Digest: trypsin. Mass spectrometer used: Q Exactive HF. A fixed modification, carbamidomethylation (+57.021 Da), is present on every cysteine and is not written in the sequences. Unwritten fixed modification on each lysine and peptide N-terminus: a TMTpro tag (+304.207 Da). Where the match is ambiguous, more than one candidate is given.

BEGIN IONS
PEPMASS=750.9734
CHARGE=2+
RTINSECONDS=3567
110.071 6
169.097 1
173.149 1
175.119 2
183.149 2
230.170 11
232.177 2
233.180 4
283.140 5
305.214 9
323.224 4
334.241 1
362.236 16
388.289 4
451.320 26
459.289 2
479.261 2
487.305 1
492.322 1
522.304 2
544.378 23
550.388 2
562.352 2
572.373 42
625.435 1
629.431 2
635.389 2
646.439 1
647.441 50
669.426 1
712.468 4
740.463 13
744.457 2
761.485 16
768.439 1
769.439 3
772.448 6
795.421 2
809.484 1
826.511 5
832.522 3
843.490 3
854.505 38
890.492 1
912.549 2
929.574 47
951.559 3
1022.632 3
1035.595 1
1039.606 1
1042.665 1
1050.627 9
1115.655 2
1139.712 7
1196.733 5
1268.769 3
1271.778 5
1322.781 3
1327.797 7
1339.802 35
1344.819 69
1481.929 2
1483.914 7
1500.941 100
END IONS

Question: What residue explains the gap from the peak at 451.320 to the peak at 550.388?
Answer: Here the gap is 99.068, a match for valine (V) with its residue mass of 99.068.

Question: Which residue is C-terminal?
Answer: K, that is, lysine.

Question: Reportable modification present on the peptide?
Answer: No.

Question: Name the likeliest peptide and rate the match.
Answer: GPLPANPVK
Probability: 0.99

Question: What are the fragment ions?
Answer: int(PA) = 169.097, int(PAN) = 283.140, intact tag = 305.214, a1 = 334.241, b1 = 362.236, y1 = 451.320, b2 = 459.289, int(PANPV) = 479.261, a3 = 544.378, y2 = 550.388, b3 = 572.373, y3-H2O = 629.431, y3 = 647.441, b4 = 669.426, a5 = 712.468, b5 = 740.463, y4-NH3 = 744.457, y4 = 761.485, a6 = 826.511, y5 = 832.522, b6 = 854.505, y6-NH3 = 912.549, y6 = 929.574, b7 = 951.559, a8 = 1022.632, y7 = 1042.665, b8 = 1050.627, y8 = 1139.712, prec = 1500.941